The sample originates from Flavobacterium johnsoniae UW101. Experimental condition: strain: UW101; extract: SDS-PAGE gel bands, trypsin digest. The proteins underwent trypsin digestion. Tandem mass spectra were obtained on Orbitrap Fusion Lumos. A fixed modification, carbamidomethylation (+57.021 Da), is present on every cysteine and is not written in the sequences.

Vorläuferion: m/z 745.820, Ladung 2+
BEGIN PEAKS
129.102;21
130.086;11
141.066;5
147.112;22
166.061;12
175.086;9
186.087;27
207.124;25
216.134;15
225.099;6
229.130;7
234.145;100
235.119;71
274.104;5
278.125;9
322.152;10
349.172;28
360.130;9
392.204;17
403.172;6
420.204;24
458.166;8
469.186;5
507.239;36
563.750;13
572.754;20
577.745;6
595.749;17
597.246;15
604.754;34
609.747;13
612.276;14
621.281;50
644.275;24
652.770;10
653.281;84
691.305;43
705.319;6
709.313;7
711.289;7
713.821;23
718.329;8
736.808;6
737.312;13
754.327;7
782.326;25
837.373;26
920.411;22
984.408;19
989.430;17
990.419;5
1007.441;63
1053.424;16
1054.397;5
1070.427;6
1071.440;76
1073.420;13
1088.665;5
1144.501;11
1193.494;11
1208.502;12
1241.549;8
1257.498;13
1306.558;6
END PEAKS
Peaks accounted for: {"147.112": "y1", "234.145": "y2", "349.172": "y3", "709.313": "y6", "837.373": "y8", "1208.502": "y11", "604.754": "y11²⁺", "653.281": "y12²⁺", "186.087": "b2", "420.204": "b4", "711.289": "b7", "782.326": "b8", "984.408": "b9", "1071.440": "b10", "1257.498": "b12", "129.102": "y1-H2O", "130.086": "y1-NH3", "216.134": "y2-H2O", "691.305": "y6-H2O", "920.411": "y9-CH4SO", "1007.441": "y10-CH4SO", "1144.501": "y11-CH4SO", "572.754": "y11-CH4SO²⁺", "595.749": "y11-H2O²⁺", "1241.549": "y12-CH4SO", "621.281": "y12-CH4SO²⁺", "644.275": "y12-H2O²⁺", "403.172": "b4-NH3", "718.329": "b8-CH4SO", "1053.424": "b10-H2O", "1054.397": "b10-NH3", "1193.494": "b12-CH4SO", "392.204": "a4", "754.327": "a8", "713.821": "prec-CH4SO²⁺", "736.808": "prec-H2O²⁺", "737.312": "prec-NH3²⁺", "207.124": "int. PH-CO", "225.099": "int. HS", "235.119": "int. PH", "274.104": "int. SAD", "322.152": "int. PHS", "469.186": "int. PHSM(ox)", "597.246": "int. PHSM(ox)GA"}
Rank 1: ANPHSM(ox)GAW(ox)SADSK
Confidence: 75%